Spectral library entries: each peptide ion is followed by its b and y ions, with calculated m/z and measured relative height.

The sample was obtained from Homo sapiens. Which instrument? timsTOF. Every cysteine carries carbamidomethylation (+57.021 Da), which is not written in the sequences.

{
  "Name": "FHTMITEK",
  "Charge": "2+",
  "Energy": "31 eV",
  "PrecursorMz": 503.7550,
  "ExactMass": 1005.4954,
  "m_z": [276.155, 285.135, 386.182, 490.287, 517.223, 621.328, 630.307, 722.375, 860.397],
  "h": [59, 59, 41, 47, 100, 28, 55, 54, 48],
  "ion": ["y2", "b2", "b3", "y4", "b4", "y5", "b5", "y6", "b7"]
}

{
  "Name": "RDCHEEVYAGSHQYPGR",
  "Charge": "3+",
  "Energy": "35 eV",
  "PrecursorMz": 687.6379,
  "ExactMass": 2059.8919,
  "m_z": [285.116, 329.193, 349.637, 379.191, 414.159, 432.166, 451.217, 463.693, 486.736, 492.257, 545.225, 568.268, 569.225, 580.743, 609.254, 617.802, 620.315, 652.770, 698.267, 721.299, 746.844, 757.374, 785.329, 827.310, 844.406, 866.860, 901.427, 915.387, 926.378, 943.897, 972.465, 1135.528, 1160.479],
  "h": [47, 52, 53, 40, 69, 36, 52, 58, 39, 72, 79, 100, 53, 54, 44, 38, 60, 67, 56, 50, 60, 43, 62, 56, 41, 41, 90, 69, 6, 48, 66, 37, 27],
  "ion": ["b4(2+)", "y3", "b5(2+)", "y6(2+)", "b6(2+)", "b3", "y8(2+)", "b7(2+)", "y9(2+)", "y4", "b8(2+)", "y10(2+)", "b4", "b9(2+)", "b10(2+)", "y11(2+)", "y5", "b11(2+)", "b5", "b12(2+)", "y13(2+)", "y6", "b13(2+)", "b6", "y7", "b14(2+)", "y8", "b15(2+)", "b7", "b16(2+)", "y9", "y10", "b9"]
}

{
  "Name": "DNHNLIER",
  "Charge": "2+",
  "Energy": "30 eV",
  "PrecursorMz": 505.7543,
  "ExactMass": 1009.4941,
  "m_z": [304.162, 367.136, 417.246, 481.179, 530.330, 594.263, 644.373, 707.347, 781.432, 836.390],
  "h": [79, 16, 31, 41, 46, 25, 100, 19, 29, 18],
  "ion": ["y2", "b3", "y3", "b4", "y4", "b5", "y5", "b6", "y6", "b7"]
}

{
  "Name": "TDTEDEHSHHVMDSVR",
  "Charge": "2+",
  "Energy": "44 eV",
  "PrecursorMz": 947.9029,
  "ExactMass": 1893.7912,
  "m_z": [318.130, 361.219, 476.246, 562.199, 607.287, 691.242, 706.355, 828.301, 843.414, 915.333, 980.473, 1052.392, 1067.505, 1189.450, 1204.564, 1288.519, 1534.586],
  "h": [64, 54, 19, 46, 83, 61, 37, 57, 100, 39, 38, 34, 16, 21, 44, 47, 24],
  "ion": ["b3", "y3", "y4", "b5", "y5", "b6", "y6", "b7", "y7", "b8", "y8", "b9", "y9", "b10", "y10", "b11", "b13"]
}

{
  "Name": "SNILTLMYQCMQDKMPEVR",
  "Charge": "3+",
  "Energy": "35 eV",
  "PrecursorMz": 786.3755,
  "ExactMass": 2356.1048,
  "m_z": [315.166, 428.250, 631.323, 647.291, 711.320, 773.423, 792.852, 858.372, 914.914, 965.438, 1021.980, 1064.544, 1421.633],
  "h": [61, 33, 35, 75, 88, 73, 92, 93, 96, 89, 100, 74, 11],
  "ion": ["b3", "b4", "y5", "y10(2+)", "y11(2+)", "b7", "y12(2+)", "y13(2+)", "y14(2+)", "y15(2+)", "y16(2+)", "b9", "y11"]
}